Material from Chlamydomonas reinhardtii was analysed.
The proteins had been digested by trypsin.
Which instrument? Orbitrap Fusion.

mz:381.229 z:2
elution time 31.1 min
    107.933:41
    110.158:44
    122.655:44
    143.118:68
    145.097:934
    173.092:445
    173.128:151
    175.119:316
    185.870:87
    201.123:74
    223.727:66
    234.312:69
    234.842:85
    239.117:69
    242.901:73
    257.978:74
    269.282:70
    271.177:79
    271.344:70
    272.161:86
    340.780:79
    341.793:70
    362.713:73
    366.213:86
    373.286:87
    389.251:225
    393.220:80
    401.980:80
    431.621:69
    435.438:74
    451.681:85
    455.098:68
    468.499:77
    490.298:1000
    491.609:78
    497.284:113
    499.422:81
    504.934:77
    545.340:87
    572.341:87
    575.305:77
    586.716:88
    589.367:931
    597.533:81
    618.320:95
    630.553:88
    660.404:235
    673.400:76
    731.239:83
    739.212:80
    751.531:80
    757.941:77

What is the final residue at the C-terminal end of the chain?
R (arginine).

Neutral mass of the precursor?
Multiplying (m/z − 1.00728) by 2 gives a neutral mass of 760.443 Da.

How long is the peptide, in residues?
It contains 7 residues.

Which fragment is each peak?
145.097: a(2) | 173.092: b(2) | 173.128: internal-VT-28 | 175.119: y(1) | 201.123: internal-VT | 271.177: y(2)-17 | 272.161: b(3) | 389.251: y(3) | 490.298: y(4) | 572.341: y(5)-17 | 589.367: y(5) | 660.404: y(6)

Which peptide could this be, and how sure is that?
TAVTTLR
Confidence: 99%

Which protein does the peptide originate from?
phosphoglycerate mutase (2,3-diphosphoglycerate-independent) (CHLRE_06g272050v5, A8HVU5), residues 309 to 315; it is shared, with other genes numbering 1.

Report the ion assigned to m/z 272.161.
The signal at m/z 272.161 is annotated b(3): the first 3 residues (TAV), charge 1+.

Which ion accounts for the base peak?
At m/z 490.298 the ion is y(4), which denotes the last 4 residues (TTLR), charge 1+.

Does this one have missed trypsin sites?
The peptide contains none.